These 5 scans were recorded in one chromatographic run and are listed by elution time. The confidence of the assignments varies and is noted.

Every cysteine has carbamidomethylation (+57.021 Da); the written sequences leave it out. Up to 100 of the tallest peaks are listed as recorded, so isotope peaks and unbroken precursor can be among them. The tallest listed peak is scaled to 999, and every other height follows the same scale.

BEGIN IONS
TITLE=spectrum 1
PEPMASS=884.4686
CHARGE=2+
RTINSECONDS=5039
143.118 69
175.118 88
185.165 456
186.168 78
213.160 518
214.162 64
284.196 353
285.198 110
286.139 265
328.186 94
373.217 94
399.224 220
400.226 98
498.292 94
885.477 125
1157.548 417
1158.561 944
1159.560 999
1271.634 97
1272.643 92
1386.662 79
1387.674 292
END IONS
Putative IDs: {"VIAVDLPGFGEAPEPTR": "fairly confident"}
Calculated monoisotopic mass: 1766.9203 Da
Intensity explained: 52%
Peak assignments:
175.118: y1
373.217: y3
1157.548: y11
213.160: b2
284.196: b3
498.292: b5
185.165: a2
286.139: internal AVD
328.186: internal VDL
399.224: internal IAVD
186.168: a2 isotope
214.162: b2 isotope
285.198: b3 isotope
400.226: internal IAVD isotope

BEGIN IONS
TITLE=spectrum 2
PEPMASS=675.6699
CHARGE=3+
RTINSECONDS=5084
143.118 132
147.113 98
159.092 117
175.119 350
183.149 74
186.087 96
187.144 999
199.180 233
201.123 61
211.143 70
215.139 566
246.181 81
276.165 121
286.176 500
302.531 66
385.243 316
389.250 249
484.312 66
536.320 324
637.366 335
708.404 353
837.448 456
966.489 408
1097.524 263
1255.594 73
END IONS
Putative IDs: {"TIAVVGGGDSAMEEATFLTR": "confident"}
Calculated monoisotopic mass: 2023.9885 Da
Intensity explained: 84%
Peak assignments:
175.119: y1
276.165: y2
389.250: y3
536.320: y4
637.366: y5
708.404: y6
837.448: y7
966.489: y8
1097.524: y9
1255.594: y11
215.139: b2
286.176: b3
385.243: b4
484.312: b5
187.144: a2

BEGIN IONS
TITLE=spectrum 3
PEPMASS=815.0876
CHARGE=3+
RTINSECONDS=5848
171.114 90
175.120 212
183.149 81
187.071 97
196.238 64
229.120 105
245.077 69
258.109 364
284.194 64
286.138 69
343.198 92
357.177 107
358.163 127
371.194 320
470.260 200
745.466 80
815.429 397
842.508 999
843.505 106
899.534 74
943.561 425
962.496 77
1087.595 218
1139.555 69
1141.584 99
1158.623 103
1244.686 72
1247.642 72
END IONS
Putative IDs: {"ADAIVVADSGNWDSVTPGLTVSLR": "fairly confident"}
Calculated monoisotopic mass: 2442.2391 Da
Intensity explained: 64%
Peak assignments:
175.120: y1
745.466: y7
842.508: y8
943.561: y9
1244.686: y12
187.071: b2
258.109: b3
371.194: b4
470.260: b5
343.198: a4
171.114: internal VA
286.138: internal VAD
843.505: y8 isotope

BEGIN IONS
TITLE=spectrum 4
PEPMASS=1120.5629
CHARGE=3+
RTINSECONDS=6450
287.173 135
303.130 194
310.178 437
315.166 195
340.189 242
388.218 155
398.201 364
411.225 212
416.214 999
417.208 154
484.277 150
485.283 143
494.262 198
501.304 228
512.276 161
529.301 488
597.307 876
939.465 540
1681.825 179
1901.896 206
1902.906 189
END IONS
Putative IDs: {"ITSNIFTAPEIATVGYGVKDVEDGVADGMVYK": "tentative"}
Peak assignments:
310.178: y2
597.307: y5
939.465: y9
1681.825: y16
1901.896: y18
416.214: b4
529.301: b5
398.201: b4-H2O
512.276: b5-NH3
388.218: a4
501.304: a5
303.130: internal TSN
315.166: internal SNI
340.189: internal PEI
411.225: internal APEI
1902.906: y18 isotope

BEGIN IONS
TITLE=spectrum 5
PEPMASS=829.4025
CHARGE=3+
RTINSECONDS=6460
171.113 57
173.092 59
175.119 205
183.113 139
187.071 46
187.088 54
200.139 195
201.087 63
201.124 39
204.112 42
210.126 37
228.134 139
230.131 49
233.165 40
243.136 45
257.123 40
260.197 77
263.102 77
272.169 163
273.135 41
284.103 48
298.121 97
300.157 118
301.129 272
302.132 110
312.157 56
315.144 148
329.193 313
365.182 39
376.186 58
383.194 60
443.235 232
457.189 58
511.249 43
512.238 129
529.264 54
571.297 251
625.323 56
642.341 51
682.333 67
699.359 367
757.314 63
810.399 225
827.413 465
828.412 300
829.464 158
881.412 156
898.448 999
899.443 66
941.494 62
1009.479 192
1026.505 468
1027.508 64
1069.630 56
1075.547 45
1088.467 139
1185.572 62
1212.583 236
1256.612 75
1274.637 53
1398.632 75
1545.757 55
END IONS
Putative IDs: {"QVTAELGELFDAWQAQQQNGPR": "fairly confident"}
Calculated monoisotopic mass: 2485.1986 Da
Intensity explained: 83%
Peak assignments:
175.119: y1
272.169: y2
329.193: y3
443.235: y4
571.297: y5
827.413: y7
898.448: y8
1026.505: y9
1212.583: y10
1398.632: y12
228.134: b2
529.264: b5
642.341: b6
699.359: b7
941.494: b9
1274.637: b12
881.412: y8-NH3
1009.479: y9-NH3
210.126: b2-H2O
312.157: b3-NH3
383.194: b4-NH3
511.249: b5-H2O
512.238: b5-NH3
625.323: b6-NH3
682.333: b7-NH3
810.399: b8-H2O
1185.572: b11-H2O
1256.612: b12-H2O
200.139: a2
171.113: internal LG
173.092: internal TA
183.113: internal VT-H2O
187.071: internal GE
201.087: internal AE
201.124: internal VT
243.136: internal EL
257.123: internal QQ
263.102: internal FD
300.157: internal ELG
302.132: internal TAE
315.144: internal WQ
376.186: internal LFD
828.412: y7 isotope
1027.508: y9 isotope

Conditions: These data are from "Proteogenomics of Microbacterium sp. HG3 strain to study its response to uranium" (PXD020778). This one is from Microbacterium sp. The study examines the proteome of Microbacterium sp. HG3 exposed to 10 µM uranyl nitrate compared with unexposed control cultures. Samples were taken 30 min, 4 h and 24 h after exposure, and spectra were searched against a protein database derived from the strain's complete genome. Conditions of this sample: strain: HG3. The peptides result from digestion with trypsin. MS/MS acquired on Q Exactive HF.